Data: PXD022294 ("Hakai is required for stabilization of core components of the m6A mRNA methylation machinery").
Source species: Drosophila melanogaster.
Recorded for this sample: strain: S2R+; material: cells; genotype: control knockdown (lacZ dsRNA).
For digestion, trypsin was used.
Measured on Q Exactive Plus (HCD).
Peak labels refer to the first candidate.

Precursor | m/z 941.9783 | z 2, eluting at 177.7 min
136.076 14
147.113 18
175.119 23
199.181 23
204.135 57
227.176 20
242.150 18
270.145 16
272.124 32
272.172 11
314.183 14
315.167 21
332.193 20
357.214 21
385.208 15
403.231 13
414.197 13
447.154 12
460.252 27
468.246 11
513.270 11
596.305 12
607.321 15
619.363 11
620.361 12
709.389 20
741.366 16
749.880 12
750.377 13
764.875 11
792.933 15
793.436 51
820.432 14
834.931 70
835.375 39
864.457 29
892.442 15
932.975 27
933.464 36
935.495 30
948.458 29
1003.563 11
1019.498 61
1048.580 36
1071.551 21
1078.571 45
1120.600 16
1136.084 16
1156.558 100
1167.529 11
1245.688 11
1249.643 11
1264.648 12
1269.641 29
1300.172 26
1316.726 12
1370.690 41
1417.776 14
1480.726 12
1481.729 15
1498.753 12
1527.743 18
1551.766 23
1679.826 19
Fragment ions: 1156.558 y10 | 834.931 y15^2 | 1019.498 y9 | 204.135 y2 | 1370.690 y12 | 835.375 y7 | 933.464 precursor-NH3^2 | 1048.580 b10 | 272.124 b3 | 935.495 b9 | 864.457 b8 | 1269.641 y11 | 948.458 y8 | 932.975 precursor-H2O^2 | 460.252 y5 | 1551.766 b14 | 315.167 y3-NH3 | 357.214 a4 | 709.389 b7-H2O | 332.193 y3 | 1679.826 b15 | 242.150 internal LQ | 147.113 y1 | 741.366 y13-NH3^2 | 892.442 y16^2 | 607.321 y6 | 385.208 b4 | 1481.729 y13-NH3 | 314.183 y3-H2O | 750.377 y13^2 isotope | 414.197 internal DGLQ | 403.231 y4 | 596.305 b6-H2O | 749.880 y13^2 | 1498.753 y13 | 1480.726 b13 | 468.246 b9^2 | 513.270 b5
Sequence: VDGLQTLHAIC[Nethylmaleimide]FGAQGK (99%)
Modified residues: N-ethylmaleimide on C11
Molecular formula: C83H131N23O25S
Monoisotopic mass: 1881.9407 Da
Intensity explained: 69%
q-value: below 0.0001
Organism: Drosophila melanogaster
Measured neutral mass: 1881.942 Da
Order not fixed by the main ion series: none